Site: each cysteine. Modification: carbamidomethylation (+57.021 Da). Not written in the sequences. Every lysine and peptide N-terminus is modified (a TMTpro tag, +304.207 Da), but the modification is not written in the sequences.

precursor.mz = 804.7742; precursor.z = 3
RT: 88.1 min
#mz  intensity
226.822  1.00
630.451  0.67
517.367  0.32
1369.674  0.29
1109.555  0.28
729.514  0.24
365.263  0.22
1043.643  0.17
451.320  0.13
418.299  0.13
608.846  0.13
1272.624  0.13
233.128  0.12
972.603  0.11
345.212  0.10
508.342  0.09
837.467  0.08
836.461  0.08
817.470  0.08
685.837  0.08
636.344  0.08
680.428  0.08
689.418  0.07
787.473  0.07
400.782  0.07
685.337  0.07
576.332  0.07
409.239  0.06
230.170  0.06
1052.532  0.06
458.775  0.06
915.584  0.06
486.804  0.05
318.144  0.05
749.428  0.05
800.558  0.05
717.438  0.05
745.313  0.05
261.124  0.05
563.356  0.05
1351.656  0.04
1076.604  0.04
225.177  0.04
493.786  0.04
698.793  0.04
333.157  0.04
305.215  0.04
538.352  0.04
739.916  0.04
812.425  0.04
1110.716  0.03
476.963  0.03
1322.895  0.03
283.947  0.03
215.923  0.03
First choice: IVIVAN[+0.9840]GAPYGSESLFNSLR [firm]
Theoretical neutral mass: 2411.3021 Da; Precursor mass error: -0.6 ppm; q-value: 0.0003
Ion assignments:
  630.451 b3
  517.367 b2
  1369.674 y12
  1109.555 y10
  729.514 b4
  1043.643 b8
  418.299 b1
  1272.624 y11
  233.128 PY-CO internal
  972.603 b7
  837.467 y7 isotope
  836.461 y7
  685.837 y12++ isotope
  636.344 y5
  685.337 y12++
  1052.532 y9
  915.584 b6
  318.144 PYG internal
  749.428 y6
  800.558 b5
  261.124 PY internal
  1351.656 y12-H2O
  305.215 intact tag

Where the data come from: Digestion was done with trypsin. Acquisition instrument: Orbitrap Fusion Lumos.